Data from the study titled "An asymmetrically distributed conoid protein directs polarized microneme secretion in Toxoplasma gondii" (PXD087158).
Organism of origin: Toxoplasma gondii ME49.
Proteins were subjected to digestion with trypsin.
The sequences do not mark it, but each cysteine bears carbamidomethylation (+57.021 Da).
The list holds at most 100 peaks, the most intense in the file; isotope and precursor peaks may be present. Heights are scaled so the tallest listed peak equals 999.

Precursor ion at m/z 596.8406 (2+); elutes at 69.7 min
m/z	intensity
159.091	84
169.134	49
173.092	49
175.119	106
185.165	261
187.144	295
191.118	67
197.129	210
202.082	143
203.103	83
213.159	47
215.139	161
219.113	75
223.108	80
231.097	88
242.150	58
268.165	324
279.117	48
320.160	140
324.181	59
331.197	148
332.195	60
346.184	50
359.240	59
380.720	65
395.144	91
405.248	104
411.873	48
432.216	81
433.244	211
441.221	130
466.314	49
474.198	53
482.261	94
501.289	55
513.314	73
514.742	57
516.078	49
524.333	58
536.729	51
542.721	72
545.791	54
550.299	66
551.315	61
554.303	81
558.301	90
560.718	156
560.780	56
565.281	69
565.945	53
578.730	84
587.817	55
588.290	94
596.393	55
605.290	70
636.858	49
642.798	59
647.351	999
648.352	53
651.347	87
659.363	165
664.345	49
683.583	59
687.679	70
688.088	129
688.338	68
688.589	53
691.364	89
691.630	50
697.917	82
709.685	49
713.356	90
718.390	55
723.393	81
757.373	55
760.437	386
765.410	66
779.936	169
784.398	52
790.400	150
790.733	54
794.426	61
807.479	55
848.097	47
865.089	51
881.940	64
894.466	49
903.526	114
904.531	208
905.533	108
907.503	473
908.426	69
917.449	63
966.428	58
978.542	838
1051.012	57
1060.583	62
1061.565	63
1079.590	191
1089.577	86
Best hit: ITAFLPFVER
Confidence: very high
Theoretical neutral mass: 1191.6652 Da
Explained intensity: 44%
Bond coverage: 7 of 9
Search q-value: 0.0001
Protein's organism: Toxoplasma gondii
Observed mass: 1191.667 Da
Residues whose order the peaks leave open: F7-E9
Ion assignments:
| m/z | ion |
|---|---|
| 173.092 | int. TA |
| 175.119 | y1 |
| 187.144 | a2 |
| 191.118 | int. AF-CO |
| 197.129 | b2-H2O |
| 215.139 | b2 |
| 219.113 | int. AF |
| 268.165 | b3-H2O |
| 320.160 | int. TAF |
| 324.181 | y5²⁺ |
| 332.195 | int. AFL |
| 380.720 | y6²⁺ |
| 405.248 | a4 |
| 433.244 | b4 |
| 550.299 | y4 |
| 647.351 | y5 |
| 648.352 | y5 M+1 |
| 760.437 | y6 |
| 907.503 | y7 |
| 978.542 | y8 |
| 1079.590 | y9 |